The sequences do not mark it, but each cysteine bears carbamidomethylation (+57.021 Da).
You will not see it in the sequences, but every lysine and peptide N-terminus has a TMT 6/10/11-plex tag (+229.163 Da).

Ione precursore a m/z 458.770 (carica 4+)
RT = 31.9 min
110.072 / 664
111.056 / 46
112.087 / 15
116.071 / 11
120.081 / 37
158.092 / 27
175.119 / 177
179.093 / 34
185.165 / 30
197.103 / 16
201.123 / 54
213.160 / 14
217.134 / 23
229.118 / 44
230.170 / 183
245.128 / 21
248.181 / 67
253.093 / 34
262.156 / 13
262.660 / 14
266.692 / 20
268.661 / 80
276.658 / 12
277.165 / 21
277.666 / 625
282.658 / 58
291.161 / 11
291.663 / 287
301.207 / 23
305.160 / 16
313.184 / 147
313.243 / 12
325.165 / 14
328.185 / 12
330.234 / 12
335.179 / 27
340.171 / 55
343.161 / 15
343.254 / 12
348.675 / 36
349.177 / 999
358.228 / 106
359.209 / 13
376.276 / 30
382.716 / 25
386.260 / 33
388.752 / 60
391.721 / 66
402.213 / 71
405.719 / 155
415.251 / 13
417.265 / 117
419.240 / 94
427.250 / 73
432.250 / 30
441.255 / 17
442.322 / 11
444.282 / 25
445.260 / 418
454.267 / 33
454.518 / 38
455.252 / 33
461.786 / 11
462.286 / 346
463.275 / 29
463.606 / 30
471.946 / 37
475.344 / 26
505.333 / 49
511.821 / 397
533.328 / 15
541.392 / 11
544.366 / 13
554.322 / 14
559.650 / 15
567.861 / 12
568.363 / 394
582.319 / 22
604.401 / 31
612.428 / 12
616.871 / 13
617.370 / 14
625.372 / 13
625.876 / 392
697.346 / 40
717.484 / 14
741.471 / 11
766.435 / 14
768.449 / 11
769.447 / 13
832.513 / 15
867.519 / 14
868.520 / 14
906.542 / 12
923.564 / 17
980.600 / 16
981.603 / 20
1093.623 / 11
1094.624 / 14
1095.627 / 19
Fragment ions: 175.119 y1+, 419.240 y3+, 388.752 y4++, 923.564 y5+, 462.286 y5++, 511.821 y6++, 568.363 y7++, 625.876 y8++, 463.275 y9+++, 766.435 y11++, 301.207 b1+, 358.228 b2+, 445.260 b3+, 582.319 b4+, 291.663 b4++, 697.346 b5+, 349.177 b5++, 405.719 b6++, 455.252 b7++, 471.946 b9+++, 158.092 y1-NH3+, 305.160 y2-NH3+, 402.213 y3-NH3+, 906.542 y5-NH3+, 616.871 y8-H2O++, 427.250 b3-H2O+, 282.658 b4-H2O++, 340.171 b5-H2O++, 330.234 a2+, 417.265 a3+, 554.322 a4+, 454.267 p-H2O++++, 185.165 internal LV-CO, 201.123 internal DL-CO, 213.160 internal LV, 217.134 internal PF-CO, 229.118 internal DL, 245.128 internal PF, 253.093 internal HD, 328.185 internal DLV, 505.333 internal FK, 604.401 internal VFK, 717.484 internal LVFK, 110.072 imm. H, 112.087 imm. R-NH3, 120.081 imm. F, 230.170 intact tag, 454.518 p-H2O++++ 13C, 463.606 y9+++ 13C, 617.370 y8-H2O++ 13C
Call: AGSHDLVFKPFR
ID confidence: almost certain, 99%
Mods: only the fixed ones
Chemical formula: C80[13C]8H136N20[15N]2O20
Explained intensity: 77%
Backbone bonds with an ion: 10 of 11
Measured neutral mass: 1831.051 Da
Stretches of unproven order: P10-F11

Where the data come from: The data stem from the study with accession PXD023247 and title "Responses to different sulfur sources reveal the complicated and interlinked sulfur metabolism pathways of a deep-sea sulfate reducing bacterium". Origin (species): Oceanidesulfovibrio marinus. The proteins underwent trypsin digestion. Recorded with HCD fragmentation (instrument: Q Exactive Plus).